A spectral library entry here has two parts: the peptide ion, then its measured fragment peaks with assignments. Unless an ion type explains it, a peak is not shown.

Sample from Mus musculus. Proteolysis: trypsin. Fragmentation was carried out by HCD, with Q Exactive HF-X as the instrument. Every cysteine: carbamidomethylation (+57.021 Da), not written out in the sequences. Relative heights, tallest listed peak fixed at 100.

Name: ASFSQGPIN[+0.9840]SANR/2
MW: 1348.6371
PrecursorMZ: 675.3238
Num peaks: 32
101.072 9 Q immonium
120.081 100 F immonium
141.066 3 b2-H2O
155.083 3 internal GP
159.077 7 b2
175.120 21 y1
201.124 5 internal IN[+0.9840]-CO
207.114 6 internal SF-CO
216.098 9 internal SQ
229.119 4 internal IN[+0.9840]
235.109 10 internal SF
273.119 5 internal SQG
288.135 17 b3-H2O
306.148 5 b3
345.156 3 internal FSQ-H2O
360.200 6 y3
363.170 3 internal FSQ
375.170 7 b4-H2O
393.178 5 b4
447.231 31 y4
470.240 8 y9-H2O²⁺
503.231 4 b5-H2O
514.243 3 y10-NH3²⁺
562.258 36 y5
578.266 5 b6
587.777 3 y11-NH3²⁺
666.326 12 precursor-H2O²⁺
772.394 38 y7
829.418 68 y8
940.443 8 y9-NH3
957.474 8 y9
1044.511 16 y10
Chance of being right: 98%

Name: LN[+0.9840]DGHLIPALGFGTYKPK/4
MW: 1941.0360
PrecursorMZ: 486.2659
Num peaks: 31
110.072 6 H immonium
120.081 100 F immonium
129.102 80 y1-H2O
136.076 13 Y immonium
147.113 7 y1
201.123 6 a2
226.155 9 y2-H2O
244.165 33 y2
282.182 7 internal IPA
326.159 6 b6²⁺
347.200 5 y6²⁺
372.262 8 y3
393.559 7 y11³⁺
393.892 8 y11³⁺ 13C
420.735 12 y7²⁺
425.142 6 internal N[+0.9840]DGH
449.247 15 y8²⁺
466.744 6 b9²⁺
505.786 5 y9²⁺
535.323 11 y4
538.225 38 b5
589.832 21 y11²⁺
610.325 6 y17³⁺
623.317 12 a6
651.310 68 b6
675.382 7 y6-H2O
693.394 51 y6
764.387 14 b7
840.455 12 y7
932.485 13 b9
1010.564 11 y9
Chance of being right: 95%

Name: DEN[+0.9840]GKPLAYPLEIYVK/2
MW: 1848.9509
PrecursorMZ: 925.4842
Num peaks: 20
129.102 100 y1-H2O
130.087 17 y1-NH3
136.076 25 Y immonium
147.113 38 y1
245.077 18 b2
246.181 21 y2
409.246 22 y3
417.124 13 b4
522.328 13 y4
653.378 14 y11²⁺
664.823 14 b12²⁺
745.939 17 y13²⁺
803.451 14 y14²⁺
861.510 35 y7
867.973 10 y15²⁺
916.970 11 precursor-NH3²⁺
989.454 18 b9
1024.571 17 y8
1095.616 13 y9
1305.749 76 y11
Chance of being right: 98%

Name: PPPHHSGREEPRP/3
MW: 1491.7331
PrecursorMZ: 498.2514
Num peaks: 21
110.072 6 H immonium
116.070 1 y1
167.118 9 a2
195.113 10 b2
207.124 1 internal PH-CO
235.119 8 internal PH
254.161 2 y2-H2O
272.171 3 y2
369.225 34 y3
401.199 21 y10³⁺
433.551 37 y11³⁺
464.236 3 y8²⁺
465.901 100 y12³⁺
532.766 17 y9²⁺
562.767 9 b10²⁺
601.295 19 y10²⁺
640.814 5 y11-H2O²⁺
641.311 5 y11-NH3²⁺
649.821 89 y11²⁺
689.838 6 y12-NH3²⁺
698.348 45 y12²⁺
Chance of being right: 99%